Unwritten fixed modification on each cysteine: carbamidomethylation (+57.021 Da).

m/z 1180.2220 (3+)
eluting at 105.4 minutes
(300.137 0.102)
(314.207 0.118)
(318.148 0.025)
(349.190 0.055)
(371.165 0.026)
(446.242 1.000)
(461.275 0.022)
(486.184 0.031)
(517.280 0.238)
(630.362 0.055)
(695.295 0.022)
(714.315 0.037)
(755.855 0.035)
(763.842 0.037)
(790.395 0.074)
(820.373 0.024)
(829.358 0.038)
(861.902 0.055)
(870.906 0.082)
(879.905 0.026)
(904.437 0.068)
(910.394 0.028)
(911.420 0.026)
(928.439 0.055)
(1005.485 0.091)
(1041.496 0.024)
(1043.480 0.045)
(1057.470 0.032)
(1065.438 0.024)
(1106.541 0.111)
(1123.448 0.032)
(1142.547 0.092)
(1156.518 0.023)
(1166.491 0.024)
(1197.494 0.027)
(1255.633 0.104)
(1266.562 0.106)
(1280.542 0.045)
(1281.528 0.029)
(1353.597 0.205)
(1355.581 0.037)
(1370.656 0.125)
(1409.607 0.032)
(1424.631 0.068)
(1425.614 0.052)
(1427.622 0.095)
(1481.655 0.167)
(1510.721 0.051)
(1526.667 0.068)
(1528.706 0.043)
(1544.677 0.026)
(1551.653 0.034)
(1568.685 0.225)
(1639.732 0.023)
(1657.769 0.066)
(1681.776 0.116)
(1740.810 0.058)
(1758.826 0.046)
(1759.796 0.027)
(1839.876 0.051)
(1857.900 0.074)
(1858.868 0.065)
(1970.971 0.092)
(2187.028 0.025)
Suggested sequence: TIVFN(deam)TNHDVLDGTETVISGASCTTNCLAPMAK
Chance of being right: 0.50
Runners-up: TIVFNTN(deam)HDVLDGTETVISGASCTTNCLAPMAK, 0.45
Precursor neutral mass: 3537.644 Da
Assigned peaks under the best match: 300.14: int APM; 314.21: b3+; 349.19: y3+; 446.24: y4+; 461.28: b4+; 517.28: y5+; 630.36: y6+; 755.86: b14-H2O++; 790.40: y7+; 870.91: b16-H2O++; 879.91: b16++; 904.44: y8+; 911.42: b8-NH3+; 1005.49: y9+; 1043.48: b9+; 1106.54: y10+; 1142.55: b10+; 1255.63: b11+; 1266.56: y11+; 1353.60: y12+; 1370.66: b12+; 1424.63: y13+; 1481.66: y14+; 1510.72: b14-H2O+; 1551.65: y15-NH3+; 1568.69: y15+; 1657.77: b15+; 1681.78: y16+; 1740.81: b16-H2O+; 1758.83: b16+; 1839.88: b17-H2O+; 1857.90: b17+; 1970.97: b18+

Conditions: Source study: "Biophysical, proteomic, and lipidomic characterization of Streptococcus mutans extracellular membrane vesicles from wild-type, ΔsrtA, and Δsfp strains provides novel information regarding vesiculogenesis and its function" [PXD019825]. The sample was prepared from Streptococcus mutans serotype C. Sample conditions: material: cytoplasmic membrane; medium: Terleckyj defined medium; genotype: sfp deletion. The protein sample was treated with trypsin for digestion. Instrument | Q Exactive HF.